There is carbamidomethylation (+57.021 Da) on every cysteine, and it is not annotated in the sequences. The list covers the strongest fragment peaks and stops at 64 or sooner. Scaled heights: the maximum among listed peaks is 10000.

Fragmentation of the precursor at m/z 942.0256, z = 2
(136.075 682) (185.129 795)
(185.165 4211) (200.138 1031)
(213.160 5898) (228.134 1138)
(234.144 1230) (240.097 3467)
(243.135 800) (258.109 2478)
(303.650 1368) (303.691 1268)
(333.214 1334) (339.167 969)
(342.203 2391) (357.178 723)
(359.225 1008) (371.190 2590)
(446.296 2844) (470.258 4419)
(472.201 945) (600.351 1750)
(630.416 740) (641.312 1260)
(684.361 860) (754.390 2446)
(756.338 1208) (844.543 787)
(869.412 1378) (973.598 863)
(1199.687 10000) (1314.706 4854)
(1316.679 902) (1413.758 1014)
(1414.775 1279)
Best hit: VLEQVDPEETLAIIVSK
Conf.: 99%
Modified residues: none | Calculated mass: 1882.0299 Da | Mass error: +3.6 ppm | Residues whose order the peaks leave open: V1-L2, P7-E8, T10-L11, A12-I13, S16-K17
Assigned peaks: y11 (1199.687); b2 (213.160); y12 (1314.706); b4 (470.258); a2 (185.165); EQ-H2O internal (240.097); y4 (446.296); LEQ internal (371.190); EQ internal (258.109); b3 (342.203); y11++ (600.351); y3 (333.214); PEETLA internal (641.312); y2 (234.144); QV internal (228.134); QV-CO internal (200.138); y13 (1413.758); EQV-H2O internal (339.167); EQVD internal (472.201); y9 (973.598); b6 (684.361); LE internal (243.135); LA internal (185.129); y8 (844.543); y6 (630.416); EQV internal (357.178)

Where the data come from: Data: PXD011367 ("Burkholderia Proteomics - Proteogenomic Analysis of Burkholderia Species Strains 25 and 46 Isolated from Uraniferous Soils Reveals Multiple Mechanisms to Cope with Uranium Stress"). Sampled organism(s): Burkholderia sp. H5.7(2011). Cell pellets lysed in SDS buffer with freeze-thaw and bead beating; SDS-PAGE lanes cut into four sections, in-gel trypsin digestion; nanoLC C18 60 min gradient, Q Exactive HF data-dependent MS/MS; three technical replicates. Recorded for this sample: strain: SRS-46; genome: SAMN08567954; material: cells; treatment: uranyl nitrate; dose: 1000 µM uranium; time: 1 day; medium: 4 M medium with 0.04% yeast extract. The sample was digested using trypsin.